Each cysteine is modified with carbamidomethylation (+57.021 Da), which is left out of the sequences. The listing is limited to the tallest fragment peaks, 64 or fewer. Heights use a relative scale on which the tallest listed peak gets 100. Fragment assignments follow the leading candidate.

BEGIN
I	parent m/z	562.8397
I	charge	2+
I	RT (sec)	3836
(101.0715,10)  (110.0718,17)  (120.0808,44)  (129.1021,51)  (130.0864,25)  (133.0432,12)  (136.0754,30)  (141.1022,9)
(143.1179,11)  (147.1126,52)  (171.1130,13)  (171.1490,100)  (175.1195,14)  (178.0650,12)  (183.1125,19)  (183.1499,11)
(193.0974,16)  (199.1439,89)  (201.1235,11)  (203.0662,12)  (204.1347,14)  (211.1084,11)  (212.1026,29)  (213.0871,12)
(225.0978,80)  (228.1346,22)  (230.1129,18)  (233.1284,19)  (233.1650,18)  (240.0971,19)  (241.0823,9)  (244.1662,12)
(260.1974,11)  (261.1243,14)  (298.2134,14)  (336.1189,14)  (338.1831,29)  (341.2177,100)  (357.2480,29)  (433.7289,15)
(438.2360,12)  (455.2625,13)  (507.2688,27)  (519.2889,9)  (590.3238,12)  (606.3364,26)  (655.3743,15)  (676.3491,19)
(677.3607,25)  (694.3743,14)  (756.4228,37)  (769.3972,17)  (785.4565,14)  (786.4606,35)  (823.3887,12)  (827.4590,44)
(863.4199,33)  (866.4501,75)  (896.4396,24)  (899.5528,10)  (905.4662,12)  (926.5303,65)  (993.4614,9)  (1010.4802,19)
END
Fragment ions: y1-H2O+ = 129.1021, y1-NH3+ = 130.0864, y1+ = 147.1126, a2+ = 171.1490, b2+ = 199.1439, y2+ = 244.1662, b3+ = 298.2134, y3+ = 341.2177, y4-NH3+ = 438.2360, y4+ = 455.2625, y6+ = 655.3743, y7+ = 756.4228, y8+ = 827.4590, y9+ = 926.5303
Candidates, best first:
1. VVVATSLNPPK (very high)
Chemical formula: C51H89N13O15 | Monoisotopic mass: 1123.6601 Da | Error: +4.2 ppm | Backbone bonds with an ion: 8 of 10 | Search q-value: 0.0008

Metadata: Protease used: trypsin. Precursors were fragmented using HCD.